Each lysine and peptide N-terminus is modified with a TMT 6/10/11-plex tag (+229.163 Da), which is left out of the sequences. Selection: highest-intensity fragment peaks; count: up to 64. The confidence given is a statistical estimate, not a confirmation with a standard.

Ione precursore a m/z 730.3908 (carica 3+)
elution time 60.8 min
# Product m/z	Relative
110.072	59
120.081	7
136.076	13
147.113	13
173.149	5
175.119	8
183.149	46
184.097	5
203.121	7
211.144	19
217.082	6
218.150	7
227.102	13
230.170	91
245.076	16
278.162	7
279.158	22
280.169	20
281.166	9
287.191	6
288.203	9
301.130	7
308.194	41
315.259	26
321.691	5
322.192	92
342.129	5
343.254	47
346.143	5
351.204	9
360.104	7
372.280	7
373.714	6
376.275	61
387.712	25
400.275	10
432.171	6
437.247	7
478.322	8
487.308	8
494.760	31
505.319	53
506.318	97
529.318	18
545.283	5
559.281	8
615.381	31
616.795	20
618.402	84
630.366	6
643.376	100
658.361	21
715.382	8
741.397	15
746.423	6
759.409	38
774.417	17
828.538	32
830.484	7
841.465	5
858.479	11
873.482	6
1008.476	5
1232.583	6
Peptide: IYHMVDEDEPILEK
Est. probability: 99%
Monoisotopic mass: 2188.1492 Da | Explained intensity: 76% | Cleavages seen: 12 of 13 | Residues the ladder does not order: P10-I11
Fragment assignments: 376.275 is y1; 505.319 is y2; 618.402 is y3; 828.538 is y5; 343.254 is b1; 506.318 is b2; 643.376 is b3; 322.192 is b3^2; 774.417 is b4; 387.712 is b4^2; 873.482 is b5; 437.247 is b5^2; 494.760 is b6^2; 559.281 is b7^2; 1232.583 is b8; 616.795 is b8^2; 487.308 is y2-H2O; 315.259 is a1; 478.322 is a2; 615.381 is a3; 746.423 is a4; 183.149 is internal-PI-CO; 211.144 is internal-PI; 217.082 is internal-DE-CO; 227.102 is internal-EP; 245.076 is internal-DE; 301.130 is internal-YH; 342.129 is internal-DEP; 346.143 is internal-MVD; 360.104 is internal-DED; 432.171 is internal-YHM; 110.072 is H immonium; 136.076 is Y immonium; 230.170 is tag ion

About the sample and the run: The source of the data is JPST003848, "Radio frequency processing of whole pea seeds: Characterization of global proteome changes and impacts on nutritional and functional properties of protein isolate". The sample is from Lathyrus oleraceus subsp. oleraceus. The sample: material: seed protein isolate. The proteins were cleaved with trypsin. MS/MS on Q Exactive, fragmentation by HCD.